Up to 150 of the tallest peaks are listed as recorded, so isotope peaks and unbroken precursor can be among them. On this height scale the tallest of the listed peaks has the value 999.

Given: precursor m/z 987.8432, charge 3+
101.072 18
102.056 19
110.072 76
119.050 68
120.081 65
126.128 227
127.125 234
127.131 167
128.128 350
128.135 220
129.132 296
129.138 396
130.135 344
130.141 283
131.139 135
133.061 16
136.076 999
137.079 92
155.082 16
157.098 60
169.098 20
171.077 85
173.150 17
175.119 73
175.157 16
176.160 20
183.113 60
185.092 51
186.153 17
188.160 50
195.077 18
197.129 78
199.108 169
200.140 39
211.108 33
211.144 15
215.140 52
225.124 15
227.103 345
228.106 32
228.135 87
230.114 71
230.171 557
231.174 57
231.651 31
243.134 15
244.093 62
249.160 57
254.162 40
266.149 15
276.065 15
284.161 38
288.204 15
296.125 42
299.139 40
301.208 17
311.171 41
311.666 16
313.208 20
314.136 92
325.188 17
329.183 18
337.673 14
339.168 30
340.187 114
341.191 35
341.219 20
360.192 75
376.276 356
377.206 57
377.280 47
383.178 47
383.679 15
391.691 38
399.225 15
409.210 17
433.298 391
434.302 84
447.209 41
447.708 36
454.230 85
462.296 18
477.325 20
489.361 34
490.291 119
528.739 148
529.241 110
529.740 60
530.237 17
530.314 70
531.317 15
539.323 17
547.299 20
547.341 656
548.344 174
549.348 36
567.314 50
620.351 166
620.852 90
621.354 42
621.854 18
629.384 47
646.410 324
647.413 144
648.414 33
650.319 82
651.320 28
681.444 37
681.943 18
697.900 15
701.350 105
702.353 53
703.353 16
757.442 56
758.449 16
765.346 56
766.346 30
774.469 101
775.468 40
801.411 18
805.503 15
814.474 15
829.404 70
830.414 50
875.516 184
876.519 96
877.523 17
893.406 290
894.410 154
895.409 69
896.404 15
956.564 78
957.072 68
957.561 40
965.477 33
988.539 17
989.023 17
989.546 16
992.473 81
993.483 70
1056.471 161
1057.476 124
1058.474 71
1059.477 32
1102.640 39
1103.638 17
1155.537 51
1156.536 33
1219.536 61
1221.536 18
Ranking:
* [TMT6plex]-M[Oxidation]LC[Carbamidomethyl]DQYYLTSPELNLTQVNGK[TMT6plex] [99%]
Mods: a TMT 6/10/11-plex tag on the N-terminus, oxidation on M1, carbamidomethylation on C3 and a TMT 6/10/11-plex tag on K21
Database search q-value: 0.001
Protein match: [Pyruvate dehydrogenase (acetyl-transferring)] kinase isozyme 4, mitochondrial (Pdk4, O70571)
Organism: Mus musculus
Order taken from the database: L8-L13, N14-L15
Fragment matches:
  101.072 immonium Q
  102.056 immonium E
  126.128 reporter ion
  127.125 reporter ion
  127.131 reporter ion
  128.128 reporter ion
  128.135 reporter ion
  129.132 reporter ion
  129.138 reporter ion
  130.135 reporter ion
  130.141 reporter ion
  131.139 reporter ion
  136.076 immonium Y
  137.079 immonium Y isotope
  157.098 internal SP-CO
  185.092 internal SP
  197.129 internal LT-H2O
  199.108 internal PE-CO
  200.140 internal LN-CO
  215.140 internal LT
  225.124 internal EL-H2O
  227.103 internal PE
  228.106 internal PE isotope
  228.135 internal LN
  230.114 internal TQ
  230.171 cleaved tag
  231.174 cleaved tag isotope
  243.134 internal EL
  244.093 internal DQ
  276.065 internal C[Carbamidomethyl]D
  296.125 internal SPE-H2O
  311.171 internal NLT-H2O
  314.136 internal SPE
  329.183 internal NLT
  340.187 internal PEL
  341.191 internal PEL isotope
  341.219 internal LNL
  376.276 y_1+
  377.206 b_1+
  377.280 y_1+ isotope
  399.225 internal LTSP
  433.298 y_2+
  434.302 y_2+ isotope
  454.230 internal PELN
  462.296 a_2+
  490.291 b_2+
  530.314 y_3-NH3+
  531.317 y_3-NH3+ isotope
  547.341 y_3+
  548.344 y_3+ isotope
  549.348 y_3+ 2nd isotope
  567.314 internal PELNL
  629.384 y_4-NH3+
  646.410 y_4+
  647.413 y_4+ isotope
  648.414 y_4+ 2nd isotope
  650.319 b_3+
  651.320 b_3+ isotope
  701.350 b_4-CH4SO+
  702.353 b_4-CH4SO+ isotope
  703.353 b_4-CH4SO+ 2nd isotope
  757.442 y_5-NH3+
  758.449 y_5-NH3+ isotope
  765.346 b_4+
  766.346 b_4+ isotope
  774.469 y_5+
  775.468 y_5+ isotope
  829.404 b_5-CH4SO+
  830.414 b_5-CH4SO+ isotope
  875.516 y_6+
  876.519 y_6+ isotope
  877.523 y_6+ 2nd isotope
  893.406 b_5+
  894.410 b_5+ isotope
  895.409 b_5+ 2nd isotope
  992.473 b_6-CH4SO+
  993.483 b_6-CH4SO+ isotope
  1056.471 b_6+
  1057.476 b_6+ isotope
  1058.474 b_6+ 2nd isotope
  1059.477 b_6+ 3rd isotope
  1102.640 y_8+
  1103.638 y_8+ isotope
  1155.537 b_7-CH4SO+
  1156.536 b_7-CH4SO+ isotope
  1219.536 b_7+

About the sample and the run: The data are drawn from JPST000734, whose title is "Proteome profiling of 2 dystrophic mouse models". The sample originates from Mus musculus. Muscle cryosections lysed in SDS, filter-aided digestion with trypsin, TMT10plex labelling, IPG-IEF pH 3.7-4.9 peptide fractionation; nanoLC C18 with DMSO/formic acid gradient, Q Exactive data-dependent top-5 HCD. The proteins underwent trypsin digestion. Note that the data were acquired on Q Exactive with HCD fragmentation.